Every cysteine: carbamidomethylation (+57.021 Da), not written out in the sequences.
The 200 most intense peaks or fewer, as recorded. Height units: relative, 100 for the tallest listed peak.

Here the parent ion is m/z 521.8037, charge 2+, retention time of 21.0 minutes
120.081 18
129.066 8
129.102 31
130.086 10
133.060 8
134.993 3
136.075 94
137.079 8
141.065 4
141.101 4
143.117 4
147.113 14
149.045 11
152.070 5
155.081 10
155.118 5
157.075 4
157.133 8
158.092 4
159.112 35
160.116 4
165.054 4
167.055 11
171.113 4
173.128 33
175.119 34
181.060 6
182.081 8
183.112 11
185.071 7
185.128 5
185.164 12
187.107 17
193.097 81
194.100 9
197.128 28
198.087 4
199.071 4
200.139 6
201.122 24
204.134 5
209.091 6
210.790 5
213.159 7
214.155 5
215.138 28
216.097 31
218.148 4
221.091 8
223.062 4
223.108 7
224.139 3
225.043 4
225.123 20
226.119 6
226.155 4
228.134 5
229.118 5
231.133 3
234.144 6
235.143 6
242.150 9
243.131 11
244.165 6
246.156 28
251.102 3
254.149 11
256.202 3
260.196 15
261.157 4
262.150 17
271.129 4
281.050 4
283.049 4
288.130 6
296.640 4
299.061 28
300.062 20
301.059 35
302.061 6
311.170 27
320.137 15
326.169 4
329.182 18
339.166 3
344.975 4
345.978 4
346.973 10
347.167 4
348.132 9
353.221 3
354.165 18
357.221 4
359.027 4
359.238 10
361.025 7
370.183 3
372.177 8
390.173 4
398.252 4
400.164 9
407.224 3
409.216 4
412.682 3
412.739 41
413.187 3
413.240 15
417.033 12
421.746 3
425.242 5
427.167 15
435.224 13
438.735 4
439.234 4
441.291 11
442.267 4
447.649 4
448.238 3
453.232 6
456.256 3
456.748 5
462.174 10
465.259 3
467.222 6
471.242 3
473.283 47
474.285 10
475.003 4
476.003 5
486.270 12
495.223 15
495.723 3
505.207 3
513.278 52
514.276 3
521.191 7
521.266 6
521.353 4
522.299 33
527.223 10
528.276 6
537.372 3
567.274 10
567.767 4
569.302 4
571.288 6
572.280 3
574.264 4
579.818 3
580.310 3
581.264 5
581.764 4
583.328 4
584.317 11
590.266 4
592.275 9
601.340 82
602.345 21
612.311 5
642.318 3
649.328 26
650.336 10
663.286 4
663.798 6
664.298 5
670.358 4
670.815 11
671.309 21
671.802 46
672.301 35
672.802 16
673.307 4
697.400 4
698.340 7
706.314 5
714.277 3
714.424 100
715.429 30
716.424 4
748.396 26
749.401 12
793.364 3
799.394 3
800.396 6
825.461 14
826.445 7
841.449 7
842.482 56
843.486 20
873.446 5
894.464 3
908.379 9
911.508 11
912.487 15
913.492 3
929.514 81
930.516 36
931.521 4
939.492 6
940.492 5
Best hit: ISQLQNIAR
Estimated confidence: almost certain
Molecular formula: C44H79N15O14 | Calculated monoisotopic mass: 1041.5931 Da | Precursor mass error: -0.2 ppm | Explained intensity: 31% | Backbone bonds with an ion: 8 of 8 | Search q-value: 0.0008 | Precursor neutral mass: 1041.593 Da
What each peak is:
y1	175.119
y2	246.156
y3	359.238
y4	473.283
y5	601.340
y6	714.424
y7	842.482
y7++	421.746
y8	929.514
y8++	465.259
b2	201.122
b3	329.182
b4	442.267
y1-NH3	158.092
y4-NH3	456.256
y5-NH3	584.317
y6-NH3	697.400
y7-NH3	825.461
y8-H2O	911.508
y8-NH3	912.487
y8-NH3++	456.748
b2-H2O	183.112
b3-H2O	311.170
b4-NH3	425.242
a2	173.128
y4 isotope	474.285
y5 isotope	602.345
y6 isotope	715.429
y7 isotope	843.486
y8-NH3 isotope	913.492
y8 isotope	930.516
y8 2nd isotope	931.521

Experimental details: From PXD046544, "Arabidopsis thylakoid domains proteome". Sample species: Arabidopsis thaliana. Sample conditions: strain: Col-0; genotype: wild type; material: thylakoid stroma lamellae fraction. Digestion: trypsin. Spectra were recorded on Q Exactive using HCD fragmentation.